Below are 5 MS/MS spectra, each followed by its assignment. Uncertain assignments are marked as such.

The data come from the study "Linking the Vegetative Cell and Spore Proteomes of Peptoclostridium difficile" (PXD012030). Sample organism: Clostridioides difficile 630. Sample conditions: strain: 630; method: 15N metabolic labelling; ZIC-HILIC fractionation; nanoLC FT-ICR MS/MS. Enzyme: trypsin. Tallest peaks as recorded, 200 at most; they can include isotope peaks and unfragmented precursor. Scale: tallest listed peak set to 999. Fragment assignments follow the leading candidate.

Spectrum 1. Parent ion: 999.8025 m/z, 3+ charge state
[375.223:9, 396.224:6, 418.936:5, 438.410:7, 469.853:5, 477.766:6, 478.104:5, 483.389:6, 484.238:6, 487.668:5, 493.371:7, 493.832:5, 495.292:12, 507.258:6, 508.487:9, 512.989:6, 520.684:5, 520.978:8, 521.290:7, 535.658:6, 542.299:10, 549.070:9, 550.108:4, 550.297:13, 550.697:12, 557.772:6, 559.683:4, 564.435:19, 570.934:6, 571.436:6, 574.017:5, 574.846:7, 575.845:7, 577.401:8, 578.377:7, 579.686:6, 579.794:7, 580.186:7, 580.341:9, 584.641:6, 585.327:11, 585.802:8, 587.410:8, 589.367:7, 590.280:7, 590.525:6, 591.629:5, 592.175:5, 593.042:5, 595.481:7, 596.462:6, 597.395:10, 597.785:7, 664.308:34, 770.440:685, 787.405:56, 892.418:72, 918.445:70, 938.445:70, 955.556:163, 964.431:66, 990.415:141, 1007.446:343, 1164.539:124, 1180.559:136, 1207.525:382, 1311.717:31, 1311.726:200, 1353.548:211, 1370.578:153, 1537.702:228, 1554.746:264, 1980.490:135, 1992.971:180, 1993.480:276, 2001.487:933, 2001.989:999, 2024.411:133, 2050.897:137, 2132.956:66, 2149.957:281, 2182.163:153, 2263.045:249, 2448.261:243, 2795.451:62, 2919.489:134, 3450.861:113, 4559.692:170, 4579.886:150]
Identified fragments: 938.445 (y8+), 1180.559 (y11+), 664.308 (y12++), 585.327 (b5+), 787.405 (b7+), 918.445 (b8+)
Candidate: KEVLDAMMPYLTDYFGNASSFHTFGR
Probability: 60%

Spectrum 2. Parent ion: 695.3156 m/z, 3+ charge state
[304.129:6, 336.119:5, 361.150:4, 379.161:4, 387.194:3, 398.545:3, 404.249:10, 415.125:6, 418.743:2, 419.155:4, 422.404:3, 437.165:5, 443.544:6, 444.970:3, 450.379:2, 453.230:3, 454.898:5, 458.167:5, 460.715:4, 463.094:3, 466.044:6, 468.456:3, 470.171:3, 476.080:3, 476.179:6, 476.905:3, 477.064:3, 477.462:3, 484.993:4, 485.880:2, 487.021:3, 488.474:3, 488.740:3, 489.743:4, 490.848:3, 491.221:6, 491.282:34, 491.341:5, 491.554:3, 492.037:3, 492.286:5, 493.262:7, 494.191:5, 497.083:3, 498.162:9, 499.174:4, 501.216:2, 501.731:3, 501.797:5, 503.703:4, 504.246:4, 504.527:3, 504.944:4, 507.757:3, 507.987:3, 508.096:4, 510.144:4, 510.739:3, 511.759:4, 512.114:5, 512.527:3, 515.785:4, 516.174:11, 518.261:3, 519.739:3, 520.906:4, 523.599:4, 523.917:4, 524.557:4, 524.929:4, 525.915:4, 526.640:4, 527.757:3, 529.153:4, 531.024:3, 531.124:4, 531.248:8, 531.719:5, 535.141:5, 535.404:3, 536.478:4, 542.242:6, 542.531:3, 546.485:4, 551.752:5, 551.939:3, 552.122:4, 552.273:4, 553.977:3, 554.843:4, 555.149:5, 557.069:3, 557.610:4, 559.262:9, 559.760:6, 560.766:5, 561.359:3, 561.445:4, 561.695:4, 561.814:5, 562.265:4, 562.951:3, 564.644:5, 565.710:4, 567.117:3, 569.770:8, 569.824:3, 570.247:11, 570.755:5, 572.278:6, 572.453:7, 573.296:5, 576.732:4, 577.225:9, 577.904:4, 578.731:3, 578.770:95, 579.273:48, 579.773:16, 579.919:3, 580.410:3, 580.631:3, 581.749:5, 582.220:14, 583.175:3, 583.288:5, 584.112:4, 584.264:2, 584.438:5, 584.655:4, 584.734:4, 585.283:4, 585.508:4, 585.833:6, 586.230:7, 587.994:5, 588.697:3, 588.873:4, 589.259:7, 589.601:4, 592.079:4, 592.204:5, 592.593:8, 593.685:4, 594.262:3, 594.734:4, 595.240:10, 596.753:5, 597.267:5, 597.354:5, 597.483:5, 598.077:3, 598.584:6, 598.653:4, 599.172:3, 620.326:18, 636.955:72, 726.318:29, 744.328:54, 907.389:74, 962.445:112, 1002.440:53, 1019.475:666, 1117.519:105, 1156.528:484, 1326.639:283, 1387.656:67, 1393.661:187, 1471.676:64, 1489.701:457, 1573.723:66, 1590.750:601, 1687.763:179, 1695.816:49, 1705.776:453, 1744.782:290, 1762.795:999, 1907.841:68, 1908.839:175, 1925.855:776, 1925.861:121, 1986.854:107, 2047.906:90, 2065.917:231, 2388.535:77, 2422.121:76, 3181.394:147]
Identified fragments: 404.249 (y4+), 491.282 (y5+), 620.326 (y6+), 962.445 (y9+), 1019.475 (y10+), 1156.528 (y11+), 578.770 (y11++), 1326.639 (y13+), 1489.701 (y14+), 1590.750 (y15+), 1705.776 (y16+), 1762.795 (y17+), 1925.861 (y18+), 379.161 (b4+), 494.191 (b5+), 595.240 (b6+), 1002.440 (y10-NH3+), 501.731 (y10-NH3++), 569.770 (y11-H2O++), 1573.723 (y15-NH3+), 1687.763 (y16-H2O+), 1744.782 (y17-H2O+), 1907.841 (y18-H2O+), 1908.839 (y18-NH3+), 304.129 (b3-H2O+), 361.150 (b4-H2O+), 476.179 (b5-H2O+), 577.225 (b6-H2O+), 336.119 (YGD internal), 437.165 (TYGD internal), 579.273 (y11++ isotope), 579.773 (y11++ 2nd isotope)
Candidate: GTYGDTYGIHGNNNESSIGK
Probability: 99%
Chemical formula: C87H130N26O34 | Monoisotopic mass: 2082.9243 Da | Protein: Cell wall protein cwp22 (cwp22, Q183E7) | Position in protein: 107-126

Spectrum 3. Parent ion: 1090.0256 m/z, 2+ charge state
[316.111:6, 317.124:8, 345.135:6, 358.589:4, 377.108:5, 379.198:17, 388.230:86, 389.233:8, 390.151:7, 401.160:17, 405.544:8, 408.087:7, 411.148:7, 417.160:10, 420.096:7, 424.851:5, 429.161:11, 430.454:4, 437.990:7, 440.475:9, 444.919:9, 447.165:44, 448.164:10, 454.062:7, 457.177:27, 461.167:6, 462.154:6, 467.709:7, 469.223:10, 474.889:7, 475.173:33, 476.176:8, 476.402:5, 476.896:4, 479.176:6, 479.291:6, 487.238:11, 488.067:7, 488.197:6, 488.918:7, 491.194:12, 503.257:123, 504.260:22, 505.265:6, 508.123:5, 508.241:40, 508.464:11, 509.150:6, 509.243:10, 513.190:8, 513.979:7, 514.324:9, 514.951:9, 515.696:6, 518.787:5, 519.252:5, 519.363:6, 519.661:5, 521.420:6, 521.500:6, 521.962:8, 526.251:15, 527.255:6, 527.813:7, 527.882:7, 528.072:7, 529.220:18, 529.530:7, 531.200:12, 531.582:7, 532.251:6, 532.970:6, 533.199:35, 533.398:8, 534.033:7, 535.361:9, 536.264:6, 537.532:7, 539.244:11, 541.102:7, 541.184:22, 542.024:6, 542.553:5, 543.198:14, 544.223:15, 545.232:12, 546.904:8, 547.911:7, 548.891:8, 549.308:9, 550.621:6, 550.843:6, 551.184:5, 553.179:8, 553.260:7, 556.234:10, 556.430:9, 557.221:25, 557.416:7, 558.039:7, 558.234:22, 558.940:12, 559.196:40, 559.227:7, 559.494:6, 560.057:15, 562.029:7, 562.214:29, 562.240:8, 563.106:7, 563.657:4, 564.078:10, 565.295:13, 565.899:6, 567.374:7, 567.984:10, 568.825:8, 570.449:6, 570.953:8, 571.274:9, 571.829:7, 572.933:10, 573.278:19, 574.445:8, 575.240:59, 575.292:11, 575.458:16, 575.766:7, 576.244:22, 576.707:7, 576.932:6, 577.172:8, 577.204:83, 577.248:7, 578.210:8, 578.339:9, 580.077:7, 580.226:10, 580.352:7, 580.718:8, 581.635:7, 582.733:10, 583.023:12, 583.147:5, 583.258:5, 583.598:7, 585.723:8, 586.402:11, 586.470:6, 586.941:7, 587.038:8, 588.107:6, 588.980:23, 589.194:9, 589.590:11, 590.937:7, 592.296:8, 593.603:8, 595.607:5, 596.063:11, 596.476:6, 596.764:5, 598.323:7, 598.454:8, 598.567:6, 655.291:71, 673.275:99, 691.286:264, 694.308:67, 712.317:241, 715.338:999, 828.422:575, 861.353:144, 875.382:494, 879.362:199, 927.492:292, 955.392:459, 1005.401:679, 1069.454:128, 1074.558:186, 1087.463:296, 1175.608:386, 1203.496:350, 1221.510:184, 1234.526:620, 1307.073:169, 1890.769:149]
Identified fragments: 388.230 (y4+), 503.257 (y5+), 715.338 (y7+), 828.422 (y8+), 927.492 (y9+), 1074.558 (y10+), 1175.608 (y11+), 526.251 (b5+), 655.291 (b6+), 712.317 (b7+), 875.382 (b8+), 379.198 (b4-H2O+), 508.241 (b5-H2O+), 694.308 (b7-H2O+), 1087.463 (b10-H2O+), 1234.526 (b11-H2O+), 417.160 (TEEG internal), 479.176 (EEGY internal), 389.233 (y4+ isotope), 504.260 (y5+ isotope), 505.265 (y5+ 2nd isotope), 509.243 (b5-H2O+ isotope), 527.255 (b5+ isotope)
Candidate: [Gln->pyro-Glu]-QLATEEGYETFVIPDDVGGR
Probability: 90%
Chemical formula: C96H143N23O35 | Monoisotopic mass: 2178.0117 Da | Protein: Glucose-6-phosphate isomerase (pgi, Q180C9) | Position in protein: 188-207

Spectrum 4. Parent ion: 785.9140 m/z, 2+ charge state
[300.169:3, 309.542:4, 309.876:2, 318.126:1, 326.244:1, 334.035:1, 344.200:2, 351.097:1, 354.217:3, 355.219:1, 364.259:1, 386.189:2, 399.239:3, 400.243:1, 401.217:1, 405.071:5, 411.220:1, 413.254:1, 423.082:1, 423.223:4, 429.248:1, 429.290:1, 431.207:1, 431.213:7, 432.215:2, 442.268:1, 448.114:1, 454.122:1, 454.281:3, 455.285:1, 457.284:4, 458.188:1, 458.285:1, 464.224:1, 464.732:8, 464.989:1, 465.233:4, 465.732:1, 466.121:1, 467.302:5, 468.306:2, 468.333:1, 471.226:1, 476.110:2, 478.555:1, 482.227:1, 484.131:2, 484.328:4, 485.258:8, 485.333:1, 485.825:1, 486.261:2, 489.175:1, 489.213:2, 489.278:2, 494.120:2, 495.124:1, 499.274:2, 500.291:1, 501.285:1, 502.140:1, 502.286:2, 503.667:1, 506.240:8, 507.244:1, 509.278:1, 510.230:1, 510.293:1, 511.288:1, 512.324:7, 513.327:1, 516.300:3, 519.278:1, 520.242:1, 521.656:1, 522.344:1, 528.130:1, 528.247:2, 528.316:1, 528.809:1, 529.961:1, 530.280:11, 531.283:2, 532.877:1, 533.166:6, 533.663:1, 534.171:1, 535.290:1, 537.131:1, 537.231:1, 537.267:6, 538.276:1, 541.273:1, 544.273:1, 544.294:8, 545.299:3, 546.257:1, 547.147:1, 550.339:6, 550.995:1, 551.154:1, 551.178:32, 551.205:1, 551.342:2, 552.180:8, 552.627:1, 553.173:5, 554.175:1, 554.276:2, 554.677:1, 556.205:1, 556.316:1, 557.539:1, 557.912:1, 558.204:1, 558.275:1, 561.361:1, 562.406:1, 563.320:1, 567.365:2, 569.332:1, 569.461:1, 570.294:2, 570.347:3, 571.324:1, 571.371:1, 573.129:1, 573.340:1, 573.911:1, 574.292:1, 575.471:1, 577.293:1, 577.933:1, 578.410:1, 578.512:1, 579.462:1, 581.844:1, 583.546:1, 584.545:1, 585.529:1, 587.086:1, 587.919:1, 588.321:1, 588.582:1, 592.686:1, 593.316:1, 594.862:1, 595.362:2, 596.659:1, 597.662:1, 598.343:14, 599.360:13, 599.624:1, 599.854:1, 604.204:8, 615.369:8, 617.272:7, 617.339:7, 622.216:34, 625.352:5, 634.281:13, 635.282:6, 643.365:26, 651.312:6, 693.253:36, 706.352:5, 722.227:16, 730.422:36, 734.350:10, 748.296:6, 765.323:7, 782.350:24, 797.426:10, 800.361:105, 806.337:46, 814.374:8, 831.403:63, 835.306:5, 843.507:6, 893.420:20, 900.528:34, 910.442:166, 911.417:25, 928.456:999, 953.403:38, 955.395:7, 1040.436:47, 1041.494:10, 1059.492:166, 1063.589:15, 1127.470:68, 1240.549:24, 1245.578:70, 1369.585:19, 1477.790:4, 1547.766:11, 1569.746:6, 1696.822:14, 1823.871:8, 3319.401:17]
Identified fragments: 506.240 (y4+), 734.350 (y6+), 831.403 (y7+), 928.456 (y8+), 464.732 (y8++), 1059.492 (y9+), 1245.578 (y10+), 326.244 (b3+), 512.324 (b4+), 643.365 (b5+), 489.213 (y4-NH3+), 617.272 (y5-H2O+), 814.374 (y7-NH3+), 910.442 (y8-H2O+), 1041.494 (y9-H2O+), 625.352 (b5-H2O+), 484.328 (a4+), 615.369 (a5+), 300.169 (LW internal), 318.126 (WM internal), 399.239 (VLW internal), 423.223 (PPVE internal), 431.213 (LWM internal), 489.175 (ENNM internal), 530.280 (VLWM internal), 537.267 (PPVEN internal), 651.312 (PPVENN internal), 400.243 (VLW internal isotope), 432.215 (LWM internal isotope), 465.233 (y8++ isotope), 465.732 (y8++ 2nd isotope), 485.333 (a4+ isotope), 507.244 (y4+ isotope), 513.327 (b4+ isotope), 531.283 (VLWM internal isotope)
Candidate: LVLWMPPVENNMK
Probability: 90%
Chemical formula: C72H115N17O18S2 | Monoisotopic mass: 1569.8047 Da | Protein: ABC-type transport system, sugar-family extracellular solute-binding protein (CD630_25500, Q182N7) | Position in protein: 41-53

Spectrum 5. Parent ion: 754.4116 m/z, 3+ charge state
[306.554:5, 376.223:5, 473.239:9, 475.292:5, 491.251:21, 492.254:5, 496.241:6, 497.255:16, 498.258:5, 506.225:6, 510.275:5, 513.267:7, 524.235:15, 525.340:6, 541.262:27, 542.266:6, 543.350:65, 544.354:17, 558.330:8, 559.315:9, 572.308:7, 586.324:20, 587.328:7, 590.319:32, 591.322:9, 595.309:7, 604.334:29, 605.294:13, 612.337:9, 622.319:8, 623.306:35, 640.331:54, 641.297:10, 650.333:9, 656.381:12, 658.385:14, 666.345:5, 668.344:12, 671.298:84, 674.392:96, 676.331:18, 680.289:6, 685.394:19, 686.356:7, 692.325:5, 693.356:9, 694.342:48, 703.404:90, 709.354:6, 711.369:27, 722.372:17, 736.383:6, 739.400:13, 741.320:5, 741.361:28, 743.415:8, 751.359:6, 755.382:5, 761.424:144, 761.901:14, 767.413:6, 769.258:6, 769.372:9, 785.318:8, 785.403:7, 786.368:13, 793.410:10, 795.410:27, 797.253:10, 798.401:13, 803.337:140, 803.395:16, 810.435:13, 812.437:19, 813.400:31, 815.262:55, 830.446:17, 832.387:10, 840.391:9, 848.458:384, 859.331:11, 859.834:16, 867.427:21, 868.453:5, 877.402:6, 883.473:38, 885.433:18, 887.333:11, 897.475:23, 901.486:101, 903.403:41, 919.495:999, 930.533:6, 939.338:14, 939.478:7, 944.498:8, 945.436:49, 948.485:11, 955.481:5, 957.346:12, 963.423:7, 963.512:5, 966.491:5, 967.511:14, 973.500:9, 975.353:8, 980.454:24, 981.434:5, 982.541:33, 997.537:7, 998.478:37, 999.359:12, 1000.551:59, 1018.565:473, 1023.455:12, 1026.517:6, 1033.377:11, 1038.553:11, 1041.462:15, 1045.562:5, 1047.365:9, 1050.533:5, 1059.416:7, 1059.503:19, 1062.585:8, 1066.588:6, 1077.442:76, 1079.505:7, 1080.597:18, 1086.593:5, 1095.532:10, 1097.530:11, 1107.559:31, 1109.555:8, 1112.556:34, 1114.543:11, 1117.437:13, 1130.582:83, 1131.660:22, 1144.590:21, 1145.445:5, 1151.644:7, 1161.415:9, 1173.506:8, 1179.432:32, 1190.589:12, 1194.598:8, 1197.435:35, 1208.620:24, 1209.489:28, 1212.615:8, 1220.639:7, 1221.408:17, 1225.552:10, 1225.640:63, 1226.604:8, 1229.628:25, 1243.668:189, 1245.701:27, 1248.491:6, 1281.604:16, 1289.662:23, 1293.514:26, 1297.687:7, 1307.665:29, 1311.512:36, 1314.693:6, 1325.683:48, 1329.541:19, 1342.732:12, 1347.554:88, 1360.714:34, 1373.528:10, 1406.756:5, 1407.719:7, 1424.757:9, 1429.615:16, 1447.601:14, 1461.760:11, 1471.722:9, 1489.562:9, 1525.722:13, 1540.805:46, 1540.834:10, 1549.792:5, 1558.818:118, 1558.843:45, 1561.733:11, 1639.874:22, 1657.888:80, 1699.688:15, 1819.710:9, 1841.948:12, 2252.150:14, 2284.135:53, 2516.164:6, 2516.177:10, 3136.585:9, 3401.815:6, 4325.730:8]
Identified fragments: 543.350 (y5+), 674.392 (y6+), 761.424 (y7+), 848.458 (y8+), 919.495 (y9+), 1018.565 (y10+), 1131.660 (y11+), 1245.701 (y12+), 1360.714 (y13+), 1461.760 (y14+), 1558.818 (y15+), 1657.888 (y16+), 967.511 (y18++), 604.334 (b5+), 703.404 (b6+), 1130.582 (b10+), 1243.668 (b11+), 1342.732 (b12+), 525.340 (y5-H2O+), 656.381 (y6-H2O+), 743.415 (y7-H2O+), 830.446 (y8-H2O+), 901.486 (y9-H2O+), 1000.551 (y10-H2O+), 722.372 (y14-H2O++), 1540.805 (y15-H2O+), 1639.874 (y16-H2O+), 586.324 (b5-H2O+), 685.394 (b6-H2O+), 1112.556 (b10-H2O+), 1225.640 (b11-H2O+), 376.223 (VLY internal), 475.292 (VLYV internal), 491.251 (DVLY internal), 541.262 (PTDNL internal), 640.331 (PTDNLV internal), 492.254 (DVLY internal isotope), 542.266 (PTDNL internal isotope), 544.354 (y5+ isotope), 587.328 (b5-H2O+ isotope)
Candidate: IDVLYVPTDNLVASSMPIVSK
Probability: 98%
Chemical formula: C102H169N23O32S | Monoisotopic mass: 2260.2025 Da | Protein: ABC-type transport system, sugar-family extracellular solute-binding protein (CD630_08730, Q18A65) | Position in protein: 230-250